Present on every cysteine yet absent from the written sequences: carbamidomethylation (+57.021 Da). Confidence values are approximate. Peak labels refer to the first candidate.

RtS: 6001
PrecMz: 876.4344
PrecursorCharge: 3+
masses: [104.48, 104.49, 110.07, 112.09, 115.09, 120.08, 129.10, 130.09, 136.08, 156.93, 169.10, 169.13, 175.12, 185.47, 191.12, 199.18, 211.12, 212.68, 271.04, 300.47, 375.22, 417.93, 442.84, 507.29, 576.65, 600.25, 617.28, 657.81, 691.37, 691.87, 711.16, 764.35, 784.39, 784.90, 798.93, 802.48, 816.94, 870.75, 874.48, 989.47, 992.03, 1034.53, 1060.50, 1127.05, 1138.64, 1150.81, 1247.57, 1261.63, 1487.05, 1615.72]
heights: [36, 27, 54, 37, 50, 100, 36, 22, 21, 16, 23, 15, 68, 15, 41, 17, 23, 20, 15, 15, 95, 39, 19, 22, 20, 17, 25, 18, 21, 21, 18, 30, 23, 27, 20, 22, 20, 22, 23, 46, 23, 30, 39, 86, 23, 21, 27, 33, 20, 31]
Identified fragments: 175.12 -> y1, 617.28 -> y5, 764.35 -> y6, 989.47 -> y8, 1060.50 -> y9, 1127.05 -> y21++, 375.22 -> b3, 507.29 -> b9++, 691.37 -> b13++, 1034.53 -> b20++, 600.25 -> y5-NH3, 191.12 -> a2, 870.75 -> parent-NH3+++, 169.10 -> int. PA, 112.09 -> Imm-R-NH3, 120.08 -> Imm-F, 691.87 -> b13++ M+1
Likeliest peptide: FARPVGQTRPAAEGEAPQFGPCQR - 0.90
PTMs: only the fixed ones | Mass error: -0.3 ppm | Backbone bonds with an ion: 9 of 23 | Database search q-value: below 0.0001

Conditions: Organism(s): Bordetella bronchiseptica. Sample conditions: material: cells; medium: Stainer-Scholte medium. Cleavage enzyme: trypsin. Acquisition instrument: Q Exactive.